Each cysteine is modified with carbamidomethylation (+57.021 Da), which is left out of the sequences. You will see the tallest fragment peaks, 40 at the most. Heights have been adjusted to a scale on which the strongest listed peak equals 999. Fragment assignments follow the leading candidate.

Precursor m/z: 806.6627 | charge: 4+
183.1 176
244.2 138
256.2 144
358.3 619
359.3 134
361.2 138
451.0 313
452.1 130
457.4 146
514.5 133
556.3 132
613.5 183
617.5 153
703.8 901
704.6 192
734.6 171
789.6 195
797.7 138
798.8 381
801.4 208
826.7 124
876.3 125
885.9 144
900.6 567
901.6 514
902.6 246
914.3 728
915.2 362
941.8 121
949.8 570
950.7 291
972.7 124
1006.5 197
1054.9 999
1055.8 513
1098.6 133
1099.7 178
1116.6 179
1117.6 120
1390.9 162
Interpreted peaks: y2-NH3 = 244.2, b3-H2O = 256.2, y3 = 358.3, y3 13C = 359.3, b4 = 361.2, y4 = 457.4, y5 = 556.3, y6 = 613.5, y22 3+ = 703.8, y15 2+ = 734.6, y16 2+ = 798.8, y18 2+ = 885.9, y19 2+ = 914.3, y20 2+ = 949.8, y21 2+ = 1006.5, y22 2+ = 1054.9, b12-H2O = 1098.6, b12-NH3 = 1099.7, b12 = 1116.6, b12 13C = 1117.6
Top candidate: SSVSPNSAVDTAPLAGSSQGSRPATAVDGVVPNK (90%)
Theoretical neutral mass: 3222.6117 Da; Intensity explained: 57%; Backbone bonds with an ion: 12 of 33; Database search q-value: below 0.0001; From protein: Transporter, major facilitator family protein (TGME49_320020, A0A125YJT1); Location: 23-56; Organism: Toxoplasma gondii; Observed mass: 3222.622 Da; Order not shown by the fragments: S1-S4, P5-A12, G20-D28, P32-K34

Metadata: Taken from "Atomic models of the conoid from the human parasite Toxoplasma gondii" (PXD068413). Biological source: Toxoplasma gondii. Enzyme used for proteolysis: trypsin. The data come from Orbitrap Eclipse. Fragment masses are of low resolution, good to about 0.5 m/z.